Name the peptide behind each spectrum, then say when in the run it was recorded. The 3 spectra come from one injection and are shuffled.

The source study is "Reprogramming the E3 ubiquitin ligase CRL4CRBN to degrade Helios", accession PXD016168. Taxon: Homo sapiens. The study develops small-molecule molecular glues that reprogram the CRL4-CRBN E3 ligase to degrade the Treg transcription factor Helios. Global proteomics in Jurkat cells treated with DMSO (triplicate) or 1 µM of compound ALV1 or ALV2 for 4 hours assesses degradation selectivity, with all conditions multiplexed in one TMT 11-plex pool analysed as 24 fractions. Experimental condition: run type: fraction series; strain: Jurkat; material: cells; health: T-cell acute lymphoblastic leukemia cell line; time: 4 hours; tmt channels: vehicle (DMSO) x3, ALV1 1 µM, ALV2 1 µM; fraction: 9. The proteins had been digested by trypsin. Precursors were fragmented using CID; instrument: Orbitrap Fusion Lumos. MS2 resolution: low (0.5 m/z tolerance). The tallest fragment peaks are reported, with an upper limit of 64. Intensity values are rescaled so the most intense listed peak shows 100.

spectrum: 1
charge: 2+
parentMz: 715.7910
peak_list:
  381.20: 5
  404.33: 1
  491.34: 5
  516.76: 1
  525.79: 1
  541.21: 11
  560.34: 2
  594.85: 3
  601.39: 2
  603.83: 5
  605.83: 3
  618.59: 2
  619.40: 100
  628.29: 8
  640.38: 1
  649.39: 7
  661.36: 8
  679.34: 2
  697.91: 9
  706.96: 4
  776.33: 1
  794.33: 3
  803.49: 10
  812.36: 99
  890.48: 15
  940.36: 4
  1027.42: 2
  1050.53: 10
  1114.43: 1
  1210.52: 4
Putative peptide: (+229.16)-SSSQPSSC(+57.02)C(+57.02)SD
How sure: confident, 99%
Other candidates: none
What each peak is: 381.20 is y3, 404.33 is b2, 491.34 is b3, 541.21 is y4, 601.39 is b4-H2O, 619.40 is b4, 628.29 is y5, 706.96 is parent-H2O++, 794.33 is y7-H2O, 803.49 is b6, 812.36 is y7, 890.48 is b7, 940.36 is y8, 1027.42 is y9, 1050.53 is b8, 1114.43 is y10, 1210.52 is b9
Retention time: 8.8 min

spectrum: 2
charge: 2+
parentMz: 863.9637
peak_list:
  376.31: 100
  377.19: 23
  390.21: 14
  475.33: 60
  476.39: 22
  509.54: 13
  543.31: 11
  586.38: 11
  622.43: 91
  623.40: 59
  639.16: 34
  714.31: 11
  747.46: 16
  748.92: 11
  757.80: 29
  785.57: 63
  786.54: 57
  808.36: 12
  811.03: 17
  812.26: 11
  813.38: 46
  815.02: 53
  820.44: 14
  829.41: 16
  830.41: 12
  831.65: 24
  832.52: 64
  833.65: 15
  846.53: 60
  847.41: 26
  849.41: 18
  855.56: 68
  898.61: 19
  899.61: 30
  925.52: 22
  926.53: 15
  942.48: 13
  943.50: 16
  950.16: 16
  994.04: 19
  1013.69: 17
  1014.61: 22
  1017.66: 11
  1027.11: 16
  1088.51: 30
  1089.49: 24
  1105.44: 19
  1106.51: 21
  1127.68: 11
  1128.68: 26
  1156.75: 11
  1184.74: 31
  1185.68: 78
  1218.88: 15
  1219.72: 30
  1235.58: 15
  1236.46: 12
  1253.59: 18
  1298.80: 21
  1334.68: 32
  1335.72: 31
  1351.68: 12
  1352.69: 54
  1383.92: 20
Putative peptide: VNTDLGNDLYFVK(+229.16)
How sure: confident, 99%
Other candidates: none
What each peak is: 376.31 is y1, 377.19 is y1 M+1, 475.33 is y2, 476.39 is y2 M+1, 543.31 is b5, 622.43 is y3, 714.31 is b7, 785.57 is y4, 829.41 is b8, 898.61 is y5, 925.52 is b9-NH3, 926.53 is b9-NH3 M+1, 942.48 is b9, 1013.69 is y6, 1088.51 is b10-NH3, 1089.49 is b10-NH3 M+1, 1105.44 is b10, 1127.68 is y7, 1184.74 is y8, 1235.58 is b11-NH3, 1236.46 is b11-NH3 M+1, 1334.68 is b12-NH3, 1335.72 is b12-NH3 M+1, 1351.68 is b12
Retention time: 131.1 min

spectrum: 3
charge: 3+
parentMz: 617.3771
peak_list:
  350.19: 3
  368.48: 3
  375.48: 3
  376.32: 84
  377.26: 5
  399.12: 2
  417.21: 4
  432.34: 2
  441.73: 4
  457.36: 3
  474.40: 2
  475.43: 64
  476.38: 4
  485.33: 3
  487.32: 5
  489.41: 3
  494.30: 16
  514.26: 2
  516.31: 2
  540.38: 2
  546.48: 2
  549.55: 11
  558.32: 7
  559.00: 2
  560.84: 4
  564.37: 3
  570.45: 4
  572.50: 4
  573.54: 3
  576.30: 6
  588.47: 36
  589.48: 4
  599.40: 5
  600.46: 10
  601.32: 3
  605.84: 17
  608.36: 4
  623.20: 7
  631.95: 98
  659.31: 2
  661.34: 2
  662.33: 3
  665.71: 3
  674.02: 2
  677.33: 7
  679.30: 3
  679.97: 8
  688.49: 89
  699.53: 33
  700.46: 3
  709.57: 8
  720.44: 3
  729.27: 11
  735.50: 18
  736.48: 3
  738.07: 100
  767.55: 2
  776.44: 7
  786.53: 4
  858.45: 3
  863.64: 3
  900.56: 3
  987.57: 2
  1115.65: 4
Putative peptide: (+229.16)-SAVLVSNSQFLVK(+229.16)
How sure: fairly confident, 90%
Other candidates: none
What each peak is: 376.32 is y1, 377.26 is y1 M+1, 457.36 is y2-H2O, 475.43 is y2, 476.38 is y2 M+1, 487.32 is b3, 494.30 is b8++, 549.55 is b9-H2O++, 558.32 is b9++, 570.45 is y3-H2O, 588.47 is y3, 589.48 is y3 M+1, 600.46 is b4, 601.32 is b4 M+1, 631.95 is b10++, 688.49 is b11++, 699.53 is b5, 700.46 is b5 M+1, 729.27 is b12-H2O++, 735.50 is y4, 736.48 is y4 M+1, 738.07 is b12++, 767.55 is y12++, 786.53 is b6, 863.64 is y5, 900.56 is b7, 987.57 is b8, 1115.65 is b9
Retention time: 140.9 min